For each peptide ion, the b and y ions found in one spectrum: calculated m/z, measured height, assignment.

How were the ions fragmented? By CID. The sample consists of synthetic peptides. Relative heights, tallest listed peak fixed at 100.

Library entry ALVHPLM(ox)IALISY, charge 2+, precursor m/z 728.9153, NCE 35
269.11 : 21 y2+,
316.20 : 3 b6++,
382.20 : 8 y3+,
421.26 : 2 b4+,
446.26 : 2 b8++,
481.78 : 18 b9++,
495.28 : 6 y4+,
538.32 : 45 b10++,
566.32 : 2 y5+,
587.32 : 3 y10++,
594.86 : 100 b11++,
631.39 : 2 b6+,
636.85 : 2 y11++,
638.38 : 85 b12++,
679.40 : 12 y6+,
693.40 : 3 y12++,
778.43 : 3 b7+,
826.44 : 2 y7+,
891.51 : 5 b8+,
962.55 : 15 b9+,
1036.57 : 1 y9+,
1075.63 : 55 b10+,
1188.72 : 43 b11+

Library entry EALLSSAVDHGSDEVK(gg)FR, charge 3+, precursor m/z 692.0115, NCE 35
314.17 : 3 b3+,
322.19 : 2 y2+,
427.26 : 1 b4+,
497.75 : 1 y7++,
564.33 : 7 y3+,
594.79 : 3 y9++,
652.30 : 6 y10++,
663.39 : 4 y4+,
701.84 : 6 y11++,
706.32 : 1 b14++,
737.36 : 12 y12++,
780.87 : 35 y13++,
792.44 : 2 y5+,
824.39 : 100 y14++,
880.93 : 16 y15++,
907.46 : 2 y6+,
937.47 : 7 y16++,
1051.52 : 1 y8+

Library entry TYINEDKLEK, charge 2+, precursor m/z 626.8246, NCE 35
265.12 : 44 b2+,
276.16 : 9 y2+,
378.20 : 7 b3+,
389.24 : 11 y3+,
438.23 : 10 y7++,
492.25 : 4 b4+,
494.77 : 57 y8++,
517.33 : 27 y4+,
553.77 : 2 b9++,
576.30 : 29 y9++,
632.36 : 9 y5+,
736.31 : 12 b6+,
761.40 : 23 y6+,
864.41 : 3 b7+,
875.45 : 100 y7+,
977.49 : 12 b8+,
988.53 : 89 y8+,
1106.54 : 24 b9+

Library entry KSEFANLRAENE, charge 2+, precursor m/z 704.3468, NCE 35
216.13 : 3 b2+,
262.10 : 6 y2+,
345.18 : 5 b3+,
462.18 : 4 y4+,
473.76 : 5 b8++,
492.25 : 6 b4+,
509.28 : 3 b9++,
532.26 : 3 y9++,
563.28 : 10 b5+,
573.80 : 39 b10++,
618.28 : 35 y5+,
630.82 : 29 b11++,
640.30 : 19 y11++,
677.33 : 8 b6+,
731.37 : 23 y6+,
790.41 : 8 b7+,
845.41 : 52 y7+,
916.45 : 66 y8+,
946.51 : 15 b8+,
1017.55 : 5 b9+,
1063.52 : 57 y9+,
1146.59 : 13 b10+,
1192.56 : 46 y10+,
1260.63 : 1 b11+,
1279.59 : 100 y11+

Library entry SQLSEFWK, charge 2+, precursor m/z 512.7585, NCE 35
216.10 : 39 b2+,
329.18 : 15 b3+,
333.19 : 4 y2+,
416.21 : 2 b4+,
469.24 : 3 y7++,
480.26 : 6 y3+,
545.26 : 1 b5+,
609.30 : 5 y4+,
692.33 : 1 b6+,
696.34 : 49 y5+,
809.42 : 100 y6+,
878.40 : 5 b7+

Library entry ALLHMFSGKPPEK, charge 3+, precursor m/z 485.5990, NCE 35
147.11 : 3 y1+,
185.13 : 11 b2+,
187.11 : 5 y3++,
235.63 : 3 y4++,
276.16 : 1 y2+,
283.66 : 2 b5++,
298.21 : 6 b3+,
299.68 : 3 y5++,
328.19 : 5 y6++,
357.19 : 9 b6++,
371.71 : 10 y7++,
373.21 : 5 y3+,
400.71 : 8 b7++,
429.22 : 13 b8++,
435.27 : 12 b4+,
445.24 : 11 y8++,
470.26 : 67 y4+,
493.27 : 4 b9++,
510.76 : 12 y9++,
541.79 : 8 b10++,
566.31 : 11 b5+,
579.29 : 59 y10++,
590.32 : 10 b11++,
598.36 : 9 y5+,
635.83 : 100 y11++,
654.84 : 27 b12++,
655.38 : 27 y6+,
692.38 : 6 y12++,
713.38 : 5 b6+,
742.41 : 6 y7+,
800.41 : 5 b7+,
857.43 : 5 b8+,
889.48 : 4 y8+,
985.53 : 2 b9+,
1020.52 : 4 y9+

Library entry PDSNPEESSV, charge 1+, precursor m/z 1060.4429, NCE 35
414.16 : 9 b4+,
421.19 : 2 y4+,
511.21 : 3 b5+,
550.24 : 1 y5+,
640.26 : 26 b6+,
647.29 : 100 y6+,
761.33 : 7 y7+,
769.30 : 68 b7+,
848.36 : 5 y8+,
856.33 : 85 b8+,
943.36 : 46 b9+,
963.39 : 1 y9+

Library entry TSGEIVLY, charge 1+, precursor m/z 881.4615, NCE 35
295.17 : 1 y2+,
375.15 : 4 b4+,
394.23 : 1 y3+,
488.24 : 14 b5+,
507.32 : 3 y4+,
587.30 : 59 b6+,
636.36 : 1 y5+,
693.38 : 2 y6+,
700.39 : 100 b7+